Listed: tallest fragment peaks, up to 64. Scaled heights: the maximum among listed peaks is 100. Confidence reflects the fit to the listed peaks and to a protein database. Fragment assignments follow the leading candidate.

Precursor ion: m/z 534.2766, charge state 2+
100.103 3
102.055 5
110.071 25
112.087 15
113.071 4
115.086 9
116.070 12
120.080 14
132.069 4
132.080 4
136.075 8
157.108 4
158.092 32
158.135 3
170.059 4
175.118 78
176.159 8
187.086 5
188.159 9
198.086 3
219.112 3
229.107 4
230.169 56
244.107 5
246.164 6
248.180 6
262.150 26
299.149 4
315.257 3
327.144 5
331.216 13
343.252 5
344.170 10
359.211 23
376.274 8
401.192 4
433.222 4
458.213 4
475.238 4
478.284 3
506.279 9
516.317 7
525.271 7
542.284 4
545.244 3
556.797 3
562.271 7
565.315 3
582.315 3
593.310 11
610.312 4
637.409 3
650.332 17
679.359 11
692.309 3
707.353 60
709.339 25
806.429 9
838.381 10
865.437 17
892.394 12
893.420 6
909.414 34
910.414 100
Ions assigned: immonium E at 102.055, immonium R-NH3 at 112.087, immonium F at 120.080, y1-H2O at 157.108, y1-NH3 at 158.092, y1 at 175.118, intact tag at 230.169, GW internal at 244.107, a1 at 331.216, y2-NH3 at 344.170, b1 at 359.211, y3-NH3 at 401.192, y4-NH3 at 458.213, y4 at 475.238, a2 at 478.284, b2 at 506.279, precursor-H2O^2+ at 525.271, y5-NH3 at 545.244, y5 at 562.271, a3 at 565.315, b3 at 593.310, b4 at 650.332, a5 at 679.359, y6-NH3 at 692.309, b5 at 707.353, y6 at 709.339
Leading candidate: [TMT6plex]-EFSGGWR
Posterior probability: 0.99
Elemental formula: C46[13C]4H71N12[15N]O13
Error: -1.2 ppm
Share of listed intensity explained: 53%
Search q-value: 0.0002
Protein match: ATP-binding cassette sub-family F member 3 (NEMVEDRAFT_v1g190285, A7SJ11)
Residues: 263-269
Measured neutral mass: 1066.539 Da

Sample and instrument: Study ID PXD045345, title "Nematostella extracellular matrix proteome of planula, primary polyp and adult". Organism of origin: Nematostella vectensis. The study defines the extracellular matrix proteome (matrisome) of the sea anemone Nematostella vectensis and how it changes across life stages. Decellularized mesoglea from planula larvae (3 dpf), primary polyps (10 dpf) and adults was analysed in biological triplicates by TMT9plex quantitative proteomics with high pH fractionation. Mesoglea decellularized with N-lauryl-sarcosinate and water washes; proteins solubilized in 1 M DTT at 90 °C, TCA precipitated, SP3 trypsin digestion, TMT10plex labelling pooled as TMT9plex, offline high pH RP fractionation, LC-MS/MS on Q Exactive. Sample details: material: decellularized mesoglea (extracellular matrix). The protease used was trypsin. Spectrometer: Q Exactive.